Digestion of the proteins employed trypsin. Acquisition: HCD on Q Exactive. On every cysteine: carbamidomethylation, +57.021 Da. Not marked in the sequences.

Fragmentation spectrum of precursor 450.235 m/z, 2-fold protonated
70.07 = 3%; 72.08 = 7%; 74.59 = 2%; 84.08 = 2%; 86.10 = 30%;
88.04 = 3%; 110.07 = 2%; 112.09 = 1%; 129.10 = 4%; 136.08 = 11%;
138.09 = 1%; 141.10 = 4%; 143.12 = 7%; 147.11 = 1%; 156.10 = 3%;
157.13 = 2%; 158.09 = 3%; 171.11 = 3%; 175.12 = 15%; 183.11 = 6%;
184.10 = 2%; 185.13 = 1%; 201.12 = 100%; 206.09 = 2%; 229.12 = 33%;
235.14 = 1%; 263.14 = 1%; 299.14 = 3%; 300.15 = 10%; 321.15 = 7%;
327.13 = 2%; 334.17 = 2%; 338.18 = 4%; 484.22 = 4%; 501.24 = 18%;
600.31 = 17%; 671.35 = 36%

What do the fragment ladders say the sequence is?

Precursor m/z 450.235, charge 2+, neutral mass 898.455 Da.

The y ions, taken from the C-terminus, build up from water plus a proton (19.018):
y1 175.12: +156.10 = R
y2 338.18: +163.06 = Y
y3 501.24: +163.06 = Y
y4 600.31: +99.07 = V
y5 671.35: +71.04 = A
Remainder from the last y ion to MH+: 228.11 = possibly D + L/I, or E + V, or M + P (order not shown)

Reading from the N-terminal end, the b series starts at a proton (1.007):
b2 229.12: +228.11 = possibly D + L/I, or E + V, or M + P (order not shown)
b3 300.15: +71.03 = A

From these steps alone: [228.11]AVYYR.

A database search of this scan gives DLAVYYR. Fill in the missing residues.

228.11: DL, 228.111 by calculation
Its calculated mass is 898.455 Da, and the precursor gives 898.455.

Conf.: almost certain
Ions assigned: 175.12 -> y1+, 338.18 -> y2+, 501.24 -> y3+, 600.31 -> y4+, 671.35 -> y5+, 229.12 -> b2+, 300.15 -> b3+, 158.09 -> y1-NH3+, 321.15 -> y2-NH3+, 484.22 -> y3-NH3+, 88.04 -> a1+, 201.12 -> a2+, 143.12 -> internal-AV-CO, 157.13 -> internal-LA-CO, 171.11 -> internal-AV, 185.13 -> internal-LA, 235.14 -> internal-VY-CO, 263.14 -> internal-VY, 299.14 -> internal-YY-CO, 327.13 -> internal-YY, 334.17 -> internal-AVY, 72.08 -> Imm-V, 86.10 -> Imm-L/I, 112.09 -> Imm-R-NH3, 136.08 -> Imm-Y